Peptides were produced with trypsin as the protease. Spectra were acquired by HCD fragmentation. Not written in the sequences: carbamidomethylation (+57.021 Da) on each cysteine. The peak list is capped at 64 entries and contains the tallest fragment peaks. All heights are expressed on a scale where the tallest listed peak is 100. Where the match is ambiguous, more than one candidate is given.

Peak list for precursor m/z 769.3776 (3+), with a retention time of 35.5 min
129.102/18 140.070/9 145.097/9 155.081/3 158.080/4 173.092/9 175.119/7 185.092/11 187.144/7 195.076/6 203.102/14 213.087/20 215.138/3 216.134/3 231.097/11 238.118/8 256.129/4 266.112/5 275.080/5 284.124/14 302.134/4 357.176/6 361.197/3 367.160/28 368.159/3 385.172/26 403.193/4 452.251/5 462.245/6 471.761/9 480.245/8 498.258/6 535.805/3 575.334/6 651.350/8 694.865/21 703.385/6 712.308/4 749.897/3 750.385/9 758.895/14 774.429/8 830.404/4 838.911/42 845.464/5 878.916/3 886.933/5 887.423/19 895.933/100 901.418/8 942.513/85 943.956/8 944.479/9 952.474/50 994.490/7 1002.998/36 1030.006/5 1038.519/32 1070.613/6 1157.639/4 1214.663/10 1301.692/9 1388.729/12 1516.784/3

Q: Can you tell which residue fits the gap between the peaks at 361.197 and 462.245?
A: A gap of 101.048 fits threonine (T), residue mass 101.048.

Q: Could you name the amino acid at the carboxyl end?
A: R (arginine).

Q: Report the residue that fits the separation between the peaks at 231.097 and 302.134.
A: Here the gap is 71.037, a match for alanine (A) with its residue mass of 71.037.

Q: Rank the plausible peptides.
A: ETATLNCQSSGSKPAAQLTWR
ID confidence: secure

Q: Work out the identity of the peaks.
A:
145.097	internal TA-CO
155.081	internal TA-H2O
173.092	internal TA
175.119	y1
187.144	internal TL-CO
203.102	a2
213.087	b2-H2O
215.138	internal TL
216.134	internal SK
231.097	b2
275.080	internal NC
284.124	b3-H2O
302.134	b3
361.197	y2
385.172	b4-H2O
462.245	y3
471.761	y8(2+)
498.258	b5-H2O
535.805	y9(2+)
575.334	y4
651.350	y12(2+)
694.865	y13(2+)
703.385	y5
749.897	y14-H2O(2+)
750.385	y14-NH3(2+)
758.895	y14(2+)
774.429	y6
830.404	y15-NH3(2+)
838.911	y15(2+)
845.464	y7
886.933	y16-H2O(2+)
887.423	y16-NH3(2+)
895.933	y16(2+)
942.513	y8
943.956	y17-NH3(2+)
952.474	y17(2+)
994.490	y18-NH3(2+)
1002.998	y18(2+)
1030.006	y19-NH3(2+)
1038.519	y19(2+)
1070.613	y9
1157.639	y10
1214.663	y11
1301.692	y12
1388.729	y13
1516.784	y14

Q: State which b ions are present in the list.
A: b2 and b3.